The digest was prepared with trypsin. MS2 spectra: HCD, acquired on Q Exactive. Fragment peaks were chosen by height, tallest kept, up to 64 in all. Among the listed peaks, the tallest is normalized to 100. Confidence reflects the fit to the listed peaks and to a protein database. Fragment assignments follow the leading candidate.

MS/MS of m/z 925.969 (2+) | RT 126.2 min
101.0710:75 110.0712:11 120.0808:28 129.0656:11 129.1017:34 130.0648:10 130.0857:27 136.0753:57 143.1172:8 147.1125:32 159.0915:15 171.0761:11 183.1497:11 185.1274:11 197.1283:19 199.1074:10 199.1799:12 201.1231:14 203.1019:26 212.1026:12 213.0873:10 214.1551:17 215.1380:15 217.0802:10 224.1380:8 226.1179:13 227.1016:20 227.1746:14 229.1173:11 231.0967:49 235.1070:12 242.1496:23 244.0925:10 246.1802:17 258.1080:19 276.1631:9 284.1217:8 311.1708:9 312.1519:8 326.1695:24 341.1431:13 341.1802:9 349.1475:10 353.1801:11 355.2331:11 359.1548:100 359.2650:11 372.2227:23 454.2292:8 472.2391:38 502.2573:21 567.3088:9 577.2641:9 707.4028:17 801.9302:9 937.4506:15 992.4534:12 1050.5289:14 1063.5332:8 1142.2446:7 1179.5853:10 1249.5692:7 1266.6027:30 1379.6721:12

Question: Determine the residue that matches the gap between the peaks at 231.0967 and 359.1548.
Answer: The spacing comes out at 128.0581. That corresponds to glutamine (Q), residue mass 128.0586.

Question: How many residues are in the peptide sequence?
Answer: Its length is 16 residues.

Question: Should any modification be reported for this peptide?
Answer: No, nothing to report.

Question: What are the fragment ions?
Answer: 147.1125: y(1) | 246.1802: y(2) | 359.2650: y(3) | 707.4028: y(6) | 937.4506: y(8) | 1179.5853: y(10) | 1266.6027: y(11) | 231.0967: b(2) | 359.1548: b(3) | 472.2391: b(4) | 129.1017: y(1)-H2O | 130.0857: y(1)-NH3 | 213.0873: b(2)-H2O | 341.1431: b(3)-H2O | 454.2292: b(4)-H2O | 567.3088: b(5)-H2O | 203.1019: a(2) | 199.1799: int. LL-CO | 201.1231: int. LS | 214.1551: int. QL-CO | 217.0802: int. SE | 227.1746: int. LL | 229.1173: int. ID | 242.1496: int. QL | 258.1080: int. EQ | 349.1475: int. GYQ | 355.2331: int. QLL | 101.0710: Q immonium | 136.0753: Y immonium

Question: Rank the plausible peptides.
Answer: TEQLLSEIDDGYQLVK (0.99)

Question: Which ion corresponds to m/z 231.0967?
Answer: The signal at m/z 231.0967 corresponds to b(2), namely the first 2 residues (TE), charge 1+.

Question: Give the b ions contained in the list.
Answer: b2, b3 and b4.

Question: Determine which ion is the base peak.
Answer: The ion b(3) gives the peak at m/z 359.1548; it corresponds to the first 3 residues (TEQ), charge 1+.